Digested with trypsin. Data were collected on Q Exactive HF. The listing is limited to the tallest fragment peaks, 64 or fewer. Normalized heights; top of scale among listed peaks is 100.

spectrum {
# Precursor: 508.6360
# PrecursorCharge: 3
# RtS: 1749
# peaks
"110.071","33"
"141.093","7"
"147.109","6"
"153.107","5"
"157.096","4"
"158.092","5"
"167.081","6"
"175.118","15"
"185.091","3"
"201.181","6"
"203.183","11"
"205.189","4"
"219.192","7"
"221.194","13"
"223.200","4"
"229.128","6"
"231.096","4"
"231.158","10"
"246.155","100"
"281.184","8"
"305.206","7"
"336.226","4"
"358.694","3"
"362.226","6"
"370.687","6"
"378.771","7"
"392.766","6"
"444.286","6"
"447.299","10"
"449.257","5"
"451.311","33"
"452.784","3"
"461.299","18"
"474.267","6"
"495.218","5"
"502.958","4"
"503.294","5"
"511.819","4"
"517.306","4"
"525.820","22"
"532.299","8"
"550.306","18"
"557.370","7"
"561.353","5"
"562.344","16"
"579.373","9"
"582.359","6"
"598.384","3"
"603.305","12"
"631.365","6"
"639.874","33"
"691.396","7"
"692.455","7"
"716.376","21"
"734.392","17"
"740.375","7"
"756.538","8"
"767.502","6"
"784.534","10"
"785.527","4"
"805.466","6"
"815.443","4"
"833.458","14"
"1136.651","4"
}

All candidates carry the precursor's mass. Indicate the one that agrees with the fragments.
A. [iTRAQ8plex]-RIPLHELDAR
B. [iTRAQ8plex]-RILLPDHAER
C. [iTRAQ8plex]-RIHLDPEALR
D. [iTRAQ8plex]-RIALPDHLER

A = [iTRAQ8plex]-RIPLHELDAR. b and y ions that find a matching peak: 15 for A, 3 for B, 3 for C and 3 for D.

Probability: 0.99
Assigned peaks: {"Imm-H": 110.071, "y1-NH3": 158.092, "y1": 175.118, "y2-NH3": 229.128, "b1(2+)": 231.158, "y2": 246.155, "b3(2+)": 336.226, "y6(2+)": 370.687, "b4(2+)": 392.766, "b5-NH3(2+)": 452.784, "b5(2+)": 461.299, "y4": 474.267, "int HELD": 495.218, "prec-NH3(3+)": 502.958, "prec-NH3(3+) M+1": 503.294, "b6-NH3(2+)": 517.306, "b6(2+)": 525.820, "y9(2+)": 532.299, "b2-NH3": 557.370, "b7(2+)": 582.359, "y5": 603.305, "b8-NH3(2+)": 631.365, "b8(2+)": 639.874, "y6": 740.375, "a4": 756.538, "b4-NH3": 767.502, "b4": 784.534}